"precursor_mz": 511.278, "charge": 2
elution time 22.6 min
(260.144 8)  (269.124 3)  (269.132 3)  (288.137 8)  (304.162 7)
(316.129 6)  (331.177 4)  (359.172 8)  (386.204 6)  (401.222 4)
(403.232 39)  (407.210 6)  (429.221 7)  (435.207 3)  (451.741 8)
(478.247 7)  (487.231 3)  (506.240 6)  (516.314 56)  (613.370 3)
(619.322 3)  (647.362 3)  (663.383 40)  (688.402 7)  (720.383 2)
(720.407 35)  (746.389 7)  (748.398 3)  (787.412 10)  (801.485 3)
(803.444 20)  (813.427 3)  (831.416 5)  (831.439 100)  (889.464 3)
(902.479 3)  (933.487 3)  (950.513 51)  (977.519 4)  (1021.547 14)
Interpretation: AFT[Dehydrated]GFIVER (prob. 90%)
Elemental formula: C49H72N12O12 | Monoisotopic mass: 1020.5393 Da | Cleavages seen: 7 of 8 | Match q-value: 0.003 | Measured neutral mass: 1020.541 Da | Residues whose order the peaks leave open: E8-R9
Labelled peaks: y(2)+ at 304.162 | y(3)+ at 403.232 | y(4)+ at 516.314 | y(5)+ at 663.383 | y(6)+ at 720.407 | y(7)+ at 803.444 | y(8)+ at 950.513 | b(4)+ at 359.172 | b(5)+ at 506.240 | b(6)+ at 619.322 | y(3)-NH3+ at 386.204 | y(8)-NH3+ at 933.487 | a(4)+ at 331.177 | a(5)+ at 478.247 | parent+ at 1021.547 | int(FT[Dehydrated]G) at 288.137 | int(T[Dehydrated]GFI) at 401.222

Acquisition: Proteolysis: trypsin. Instrument: timsTOF Pro.